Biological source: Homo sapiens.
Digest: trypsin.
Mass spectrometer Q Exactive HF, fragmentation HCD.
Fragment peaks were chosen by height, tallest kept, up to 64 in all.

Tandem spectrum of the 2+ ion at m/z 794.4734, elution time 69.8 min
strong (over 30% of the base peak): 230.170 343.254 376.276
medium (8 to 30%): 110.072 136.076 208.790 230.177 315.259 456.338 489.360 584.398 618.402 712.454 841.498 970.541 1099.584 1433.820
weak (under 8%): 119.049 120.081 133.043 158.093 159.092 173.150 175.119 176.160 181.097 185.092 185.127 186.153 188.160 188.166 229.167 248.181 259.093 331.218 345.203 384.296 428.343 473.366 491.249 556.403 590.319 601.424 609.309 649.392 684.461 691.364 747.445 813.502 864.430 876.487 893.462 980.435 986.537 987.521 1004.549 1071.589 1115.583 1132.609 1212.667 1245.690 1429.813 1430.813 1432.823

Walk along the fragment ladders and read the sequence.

Given a precursor m/z of 794.4734 and a charge of 2+, the neutral mass equals 1586.932 Da.

y fragments, read from the C-terminus, starting with one water and one proton (19.018):
y1 376.276: +357.258 = K(+229.16)
y2 489.360: +113.084 = L/I
y3 618.402: +129.042 = E
y4 747.445: +129.043 = E
y5 876.487: +129.042 = E
y6 1004.549: +128.062 = Q
y7 1132.609: +128.060 = Q
y8 1245.690: +113.081 = L/I
Last y -> MH+ (whole peptide): 342.25 = L/I with the terminal +229.16

b ions in order from the N-terminus, measured from a proton (1.007):
b1 343.254: +342.247 = L/I with the terminal +229.16
b2 456.338: +113.084 = L/I
b3 584.398: +128.060 = Q
b4 712.454: +128.056 = Q
b5 841.498: +129.044 = E
b6 970.541: +129.043 = E
b7 1099.584: +129.043 = E
b8 1212.667: +113.083 = L/I
Interval from the last b ion to the full peptide (MH+ less H2O): 357.26 = K(+229.16)

The match is the peptide [+229.1629]-LLQQEEEIK[+229.1629]. Its calculated mass is 1586.929 Da. The masses do not tell L from I, so that choice is not read from the ladders.

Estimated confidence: confident
Fragment matches: 230.170 is cleaved tag, 376.276 is y1, 343.254 is b1, 315.259 is a1, 489.360 is y2, 456.338 is b2, 584.398 is b3, 1099.584 is b7, 970.541 is b6, 841.498 is b5, 618.402 is y3, 712.454 is b4, 876.487 is y5, 747.445 is y4, 1212.667 is b8, 1004.549 is y6, 1245.690 is y8, 428.343 is a2, 813.502 is a5, 1071.589 is a7, 987.521 is y6-NH3, 684.461 is a4, 556.403 is a3, 1115.583 is y7-NH3, 259.093 is internal EE, 986.537 is y6-H2O, 1132.609 is y7